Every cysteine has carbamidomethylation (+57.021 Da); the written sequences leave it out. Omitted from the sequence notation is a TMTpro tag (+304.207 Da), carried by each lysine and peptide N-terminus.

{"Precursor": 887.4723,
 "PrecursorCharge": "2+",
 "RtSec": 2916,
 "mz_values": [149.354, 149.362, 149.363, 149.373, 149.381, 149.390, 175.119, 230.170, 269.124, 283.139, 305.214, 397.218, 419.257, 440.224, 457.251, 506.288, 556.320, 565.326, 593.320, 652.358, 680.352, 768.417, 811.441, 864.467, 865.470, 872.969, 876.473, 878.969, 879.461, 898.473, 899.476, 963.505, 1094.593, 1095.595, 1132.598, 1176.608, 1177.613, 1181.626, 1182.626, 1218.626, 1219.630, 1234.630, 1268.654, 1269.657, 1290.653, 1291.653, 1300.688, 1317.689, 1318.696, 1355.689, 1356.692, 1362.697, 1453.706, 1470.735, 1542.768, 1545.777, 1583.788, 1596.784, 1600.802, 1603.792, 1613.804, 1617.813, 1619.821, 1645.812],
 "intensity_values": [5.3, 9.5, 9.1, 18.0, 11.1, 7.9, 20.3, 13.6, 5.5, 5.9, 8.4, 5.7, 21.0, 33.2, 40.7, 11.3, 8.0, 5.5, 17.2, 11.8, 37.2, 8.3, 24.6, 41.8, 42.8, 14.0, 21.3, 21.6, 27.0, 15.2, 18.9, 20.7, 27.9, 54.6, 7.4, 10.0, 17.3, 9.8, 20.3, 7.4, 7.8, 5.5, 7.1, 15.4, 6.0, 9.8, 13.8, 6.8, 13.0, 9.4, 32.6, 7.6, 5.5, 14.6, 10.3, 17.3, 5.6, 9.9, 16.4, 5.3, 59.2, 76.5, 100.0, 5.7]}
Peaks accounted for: 175.119 y1; 457.251 y4; 556.320 y5; 811.441 y8; 898.473 y9; 1094.593 y11; 1181.626 y12; 1268.654 y13; 1355.689 y14; 419.257 b1; 506.288 b2; 593.320 b3; 680.352 b4; 876.473 b6; 963.505 b7; 1218.626 b10; 1317.689 b11; 440.224 y4-17; 397.218 y8-18^2+; 565.326 a3; 652.358 a4; 283.139 internal PGQ; 305.214 whole tag; 1219.630 b10 13C
Match: NSSSPVSPASVPGQR - 99%
PTMs: only the fixed ones
Error: -2.3 ppm
Intensity explained: 33%
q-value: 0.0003
Species: Homo sapiens
Observed mass: 1772.930 Da
Residues the ladder does not order: P5-V6, P8-S10, P12-Q14

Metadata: This sample is of Homo sapiens origin. Experimental condition: strain: GSC456; material: glioblastoma stem cells; health: glioblastoma; fraction: 04. The proteins had been digested by trypsin. The fragmentation method was HCD, and the measurements were made on Orbitrap Fusion Lumos.